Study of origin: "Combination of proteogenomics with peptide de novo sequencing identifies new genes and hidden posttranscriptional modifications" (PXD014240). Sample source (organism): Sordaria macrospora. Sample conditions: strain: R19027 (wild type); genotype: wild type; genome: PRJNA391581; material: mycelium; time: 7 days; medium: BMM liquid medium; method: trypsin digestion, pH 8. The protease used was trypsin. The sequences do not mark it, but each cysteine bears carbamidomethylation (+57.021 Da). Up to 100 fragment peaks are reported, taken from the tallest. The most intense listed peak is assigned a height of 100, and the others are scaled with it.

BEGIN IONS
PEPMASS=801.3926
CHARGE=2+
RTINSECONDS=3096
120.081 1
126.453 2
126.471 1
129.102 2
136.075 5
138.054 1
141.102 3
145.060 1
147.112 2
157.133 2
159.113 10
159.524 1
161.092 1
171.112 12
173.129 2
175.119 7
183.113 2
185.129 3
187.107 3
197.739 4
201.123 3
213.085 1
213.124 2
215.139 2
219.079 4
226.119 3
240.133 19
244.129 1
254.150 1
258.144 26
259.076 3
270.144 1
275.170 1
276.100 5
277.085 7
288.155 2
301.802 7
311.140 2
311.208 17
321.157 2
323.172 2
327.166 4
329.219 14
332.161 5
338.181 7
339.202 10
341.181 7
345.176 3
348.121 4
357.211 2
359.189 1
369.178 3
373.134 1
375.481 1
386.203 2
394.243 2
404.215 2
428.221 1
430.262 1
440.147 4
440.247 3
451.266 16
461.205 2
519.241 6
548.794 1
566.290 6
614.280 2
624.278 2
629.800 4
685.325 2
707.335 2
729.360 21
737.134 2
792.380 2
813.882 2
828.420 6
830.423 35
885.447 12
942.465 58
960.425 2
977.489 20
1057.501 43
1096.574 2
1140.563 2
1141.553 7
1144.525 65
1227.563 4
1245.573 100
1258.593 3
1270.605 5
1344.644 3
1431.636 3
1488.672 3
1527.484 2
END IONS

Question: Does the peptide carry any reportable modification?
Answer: No.

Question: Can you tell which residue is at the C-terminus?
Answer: Arginine, i.e. R.

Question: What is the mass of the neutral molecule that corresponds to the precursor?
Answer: Result 1600.771 Da; calc: (m/z − 1.00728) × 2.

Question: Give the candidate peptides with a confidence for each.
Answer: LGSVTSDGGVYDIYR, confident, 99%

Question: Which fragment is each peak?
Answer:
175.119,y(1)
338.181,y(2)
451.266,y(3)
566.290,y(4)
729.360,y(5)
828.420,y(6)
885.447,y(7)
942.465,y(8)
1057.501,y(9)
1144.525,y(10)
1245.573,y(11)
1344.644,y(12)
1488.672,y(14)
171.112,b(2)
258.144,b(3)
357.211,b(4)
321.157,y(2)-NH3
1227.563,y(11)-H2O
614.280,y(11)-H2O++
707.335,y(13)-H2O++
240.133,b(3)-H2O
339.202,b(4)-H2O
440.247,b(5)-H2O
329.219,a(4)
792.380,precursor-H2O++
145.060,GS internal
159.113,SV-CO internal
173.129,VT-CO internal
183.113,VT-H2O internal
187.107,SV internal
201.123,VT internal
226.119,GSV-H2O internal
244.129,GSV internal
270.144,SVT-H2O internal
288.155,SVT internal
345.176,GSVT internal
136.075,imm. Y
Further peaks fit a co-eluting peptide: IAM[+15.9949]EYFPTIDEQK (2+), giving y(1) 147.112, b(2) 185.129, y(2) 275.170, b(3) 332.161, y(3) 404.215, b(4) 461.205, y(4) 519.241, y(7) 830.423, y(8) 977.489